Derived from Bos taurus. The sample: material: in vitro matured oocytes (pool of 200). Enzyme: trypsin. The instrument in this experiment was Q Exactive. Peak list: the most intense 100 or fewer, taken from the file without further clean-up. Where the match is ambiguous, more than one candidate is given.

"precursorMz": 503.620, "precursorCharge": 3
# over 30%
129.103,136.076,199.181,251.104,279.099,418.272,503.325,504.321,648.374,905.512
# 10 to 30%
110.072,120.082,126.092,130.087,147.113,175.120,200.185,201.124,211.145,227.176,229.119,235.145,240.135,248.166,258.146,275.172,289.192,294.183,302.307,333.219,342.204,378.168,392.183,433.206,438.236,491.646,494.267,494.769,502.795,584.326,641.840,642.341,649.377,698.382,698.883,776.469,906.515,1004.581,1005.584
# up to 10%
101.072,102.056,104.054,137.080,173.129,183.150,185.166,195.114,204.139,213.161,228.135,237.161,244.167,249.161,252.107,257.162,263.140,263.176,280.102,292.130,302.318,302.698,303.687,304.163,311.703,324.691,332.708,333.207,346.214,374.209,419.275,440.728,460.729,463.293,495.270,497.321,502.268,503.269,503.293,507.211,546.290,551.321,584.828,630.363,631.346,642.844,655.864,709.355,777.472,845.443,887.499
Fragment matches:
147.113	y1 +K
275.172	y2 +Q
438.236	y3 +Y
551.321	y4 +L
648.374	y5 +P
324.691	y5++
776.469	y6 +K
905.512	y7 +E
1004.581	y8 +V
584.326	y9++ +Y
641.840	y10++ +D
698.382	y11++ +L
227.176	b2 +LL
342.204	b3 +D
129.103	y1-H2O
130.087	y1-NH3
257.162	y2-H2O
258.146	y2-NH3
631.346	y5-NH3
887.499	y7-H2O
199.181	a2
183.150	internal PL-CO
201.124	internal LD-CO
211.145	internal PL
229.119	internal LD
235.145	internal YV-CO
251.104	internal DY-CO
263.140	internal YV
279.099	internal DY
292.130	internal YQ
374.209	internal PLY
378.168	internal DYV
392.183	internal LDY
502.268	internal PLYQ
507.211	internal DYVE
101.072	imm Q
102.056	imm E
136.076	imm Y
137.080	imm Y 13C
200.185	a2 13C
252.107	internal DY-CO 13C
280.102	internal DY 13C
584.828	y9++ 13C
642.341	y10++ 13C
642.844	y10++ 13C2
649.377	y5 13C
698.883	y11++ 13C
777.472	y6 13C
906.515	y7 13C
1005.584	y8 13C
Candidate sequences:
  LLDYVEKPLYQK | 0.99
Modified residues: none
Matched intensity: 63%
Bond coverage: 11 of 11
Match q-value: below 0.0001
Protein: Serine/threonine-protein kinase VRK1 (VRK1, Q32PI1)
Protein's organism: Bos taurus